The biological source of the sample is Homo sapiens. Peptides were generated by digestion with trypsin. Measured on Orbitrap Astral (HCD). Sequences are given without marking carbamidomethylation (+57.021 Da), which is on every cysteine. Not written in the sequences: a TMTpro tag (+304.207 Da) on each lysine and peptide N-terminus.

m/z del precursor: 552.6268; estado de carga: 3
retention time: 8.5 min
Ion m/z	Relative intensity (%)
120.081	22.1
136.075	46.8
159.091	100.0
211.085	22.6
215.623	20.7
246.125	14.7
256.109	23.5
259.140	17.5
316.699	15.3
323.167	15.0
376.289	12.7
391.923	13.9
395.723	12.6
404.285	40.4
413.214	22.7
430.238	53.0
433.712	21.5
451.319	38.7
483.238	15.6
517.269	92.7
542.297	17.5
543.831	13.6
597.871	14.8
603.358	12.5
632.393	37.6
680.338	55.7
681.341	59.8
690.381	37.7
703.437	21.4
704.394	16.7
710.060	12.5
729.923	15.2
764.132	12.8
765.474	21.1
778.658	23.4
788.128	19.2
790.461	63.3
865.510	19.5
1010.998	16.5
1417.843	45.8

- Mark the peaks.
  430.24 = y4, 215.62 = y4^2+, 517.27 = y5, 259.14 = y5^2+, 680.34 = y6, 433.71 = y7^2+, 404.29 = b1, 632.39 = b3, 703.44 = b4, 790.46 = b5, 413.21 = y4-17, 376.29 = a1, 136.08 = Y immonium, 159.09 = W immonium

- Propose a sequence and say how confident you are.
  VLDASWYSPGTR (99%)

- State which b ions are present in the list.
  b1, b3, b4 and b5.

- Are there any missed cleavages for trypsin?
  Zero.

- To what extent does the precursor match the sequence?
  m/z calculated: 552.6286. Resulting error: -3.3 ppm.